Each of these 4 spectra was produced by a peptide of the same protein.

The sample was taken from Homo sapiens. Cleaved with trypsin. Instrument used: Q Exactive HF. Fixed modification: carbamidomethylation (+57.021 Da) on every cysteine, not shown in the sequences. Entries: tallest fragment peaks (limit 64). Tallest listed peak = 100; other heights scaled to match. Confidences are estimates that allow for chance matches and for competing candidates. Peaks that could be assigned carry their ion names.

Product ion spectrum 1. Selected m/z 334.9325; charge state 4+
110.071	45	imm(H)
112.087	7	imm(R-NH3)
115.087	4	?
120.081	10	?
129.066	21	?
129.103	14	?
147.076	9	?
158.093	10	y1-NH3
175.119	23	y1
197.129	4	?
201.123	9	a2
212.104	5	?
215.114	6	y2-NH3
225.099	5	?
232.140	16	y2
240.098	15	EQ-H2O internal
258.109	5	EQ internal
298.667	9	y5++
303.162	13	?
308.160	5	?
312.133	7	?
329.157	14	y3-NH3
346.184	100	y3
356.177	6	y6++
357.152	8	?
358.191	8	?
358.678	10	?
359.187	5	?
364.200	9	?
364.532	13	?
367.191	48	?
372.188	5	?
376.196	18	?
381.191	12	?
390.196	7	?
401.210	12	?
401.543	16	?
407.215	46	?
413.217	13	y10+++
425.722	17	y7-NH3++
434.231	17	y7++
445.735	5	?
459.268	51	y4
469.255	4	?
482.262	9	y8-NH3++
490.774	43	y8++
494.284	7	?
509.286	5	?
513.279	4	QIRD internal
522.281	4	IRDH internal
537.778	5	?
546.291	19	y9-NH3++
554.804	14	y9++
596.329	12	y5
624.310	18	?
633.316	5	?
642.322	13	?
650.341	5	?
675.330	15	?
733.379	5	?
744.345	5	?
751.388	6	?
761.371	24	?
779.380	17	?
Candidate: VEQIRDHINGR (99%)

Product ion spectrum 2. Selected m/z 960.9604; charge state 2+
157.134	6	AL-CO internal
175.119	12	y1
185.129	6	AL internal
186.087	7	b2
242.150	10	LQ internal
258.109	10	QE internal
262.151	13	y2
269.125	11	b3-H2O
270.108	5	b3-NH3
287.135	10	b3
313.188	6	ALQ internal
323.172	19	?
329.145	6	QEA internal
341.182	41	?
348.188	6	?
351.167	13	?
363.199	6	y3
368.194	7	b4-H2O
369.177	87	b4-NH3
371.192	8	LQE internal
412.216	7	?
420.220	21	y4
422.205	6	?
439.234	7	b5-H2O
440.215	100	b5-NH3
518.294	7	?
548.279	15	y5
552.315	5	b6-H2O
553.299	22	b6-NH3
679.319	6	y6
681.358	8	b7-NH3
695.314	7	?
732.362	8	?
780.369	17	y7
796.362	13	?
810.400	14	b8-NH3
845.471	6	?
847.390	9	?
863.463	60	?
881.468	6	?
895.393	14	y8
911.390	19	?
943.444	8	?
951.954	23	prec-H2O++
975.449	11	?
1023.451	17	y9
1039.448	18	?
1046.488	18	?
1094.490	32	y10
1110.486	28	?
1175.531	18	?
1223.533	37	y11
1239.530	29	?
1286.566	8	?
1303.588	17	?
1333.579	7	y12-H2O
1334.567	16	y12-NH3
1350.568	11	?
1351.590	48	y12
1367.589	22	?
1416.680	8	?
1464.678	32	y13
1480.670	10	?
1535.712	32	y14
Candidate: QGTVALQEAQDTMQGTSR (99%)

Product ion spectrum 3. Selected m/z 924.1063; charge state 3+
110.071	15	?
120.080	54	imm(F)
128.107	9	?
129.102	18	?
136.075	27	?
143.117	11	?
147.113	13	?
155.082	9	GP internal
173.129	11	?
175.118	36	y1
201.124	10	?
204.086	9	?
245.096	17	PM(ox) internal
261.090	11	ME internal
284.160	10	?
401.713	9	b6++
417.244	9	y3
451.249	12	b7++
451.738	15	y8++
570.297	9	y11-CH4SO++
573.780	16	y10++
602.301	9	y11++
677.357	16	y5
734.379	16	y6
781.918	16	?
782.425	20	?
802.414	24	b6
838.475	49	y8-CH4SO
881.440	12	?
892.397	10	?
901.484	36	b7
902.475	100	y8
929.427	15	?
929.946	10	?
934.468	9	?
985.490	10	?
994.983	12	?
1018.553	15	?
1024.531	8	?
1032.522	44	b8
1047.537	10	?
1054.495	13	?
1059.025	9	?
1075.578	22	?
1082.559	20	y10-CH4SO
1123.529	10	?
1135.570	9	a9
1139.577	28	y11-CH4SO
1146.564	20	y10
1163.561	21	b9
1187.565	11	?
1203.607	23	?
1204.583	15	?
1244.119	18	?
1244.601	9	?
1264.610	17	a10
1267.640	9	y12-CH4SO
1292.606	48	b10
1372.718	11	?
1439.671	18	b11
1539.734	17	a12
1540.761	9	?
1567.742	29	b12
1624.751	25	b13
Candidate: RFQLQEVMMEFQGPM(ox)PAGM(ox)LIER (90%)

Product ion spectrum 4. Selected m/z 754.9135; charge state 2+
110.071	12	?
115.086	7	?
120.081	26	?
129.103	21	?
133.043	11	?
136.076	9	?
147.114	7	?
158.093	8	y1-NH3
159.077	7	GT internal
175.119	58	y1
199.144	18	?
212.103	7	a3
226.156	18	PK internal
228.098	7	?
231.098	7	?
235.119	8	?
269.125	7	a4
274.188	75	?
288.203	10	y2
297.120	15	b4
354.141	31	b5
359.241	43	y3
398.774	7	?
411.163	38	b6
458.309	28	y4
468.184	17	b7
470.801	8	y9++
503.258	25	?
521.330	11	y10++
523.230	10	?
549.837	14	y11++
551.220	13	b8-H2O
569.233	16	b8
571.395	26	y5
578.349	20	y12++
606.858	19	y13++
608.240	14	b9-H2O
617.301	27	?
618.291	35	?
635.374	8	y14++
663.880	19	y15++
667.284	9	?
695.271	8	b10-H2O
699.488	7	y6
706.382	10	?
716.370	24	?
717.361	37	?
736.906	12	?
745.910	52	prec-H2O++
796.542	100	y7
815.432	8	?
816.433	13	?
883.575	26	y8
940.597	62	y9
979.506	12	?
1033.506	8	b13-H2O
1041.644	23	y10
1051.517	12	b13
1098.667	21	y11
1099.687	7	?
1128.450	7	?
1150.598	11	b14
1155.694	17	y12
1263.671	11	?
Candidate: (pyro)-QAGGGGGTGSPKLVALR (99%)

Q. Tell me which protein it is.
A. Laminin subunit beta-3 (LAMB3, Q13751).

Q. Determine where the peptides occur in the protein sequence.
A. RFQLQEVMMEFQGPMPAGMLIER (113-135), QAGGGGGTGSPKLVALR (755-771), QGTVALQEAQDTMQGTSR (989-1006), VEQIRDHINGR (1154-1164).

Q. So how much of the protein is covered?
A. A total of 69 of 1172 residues (6%).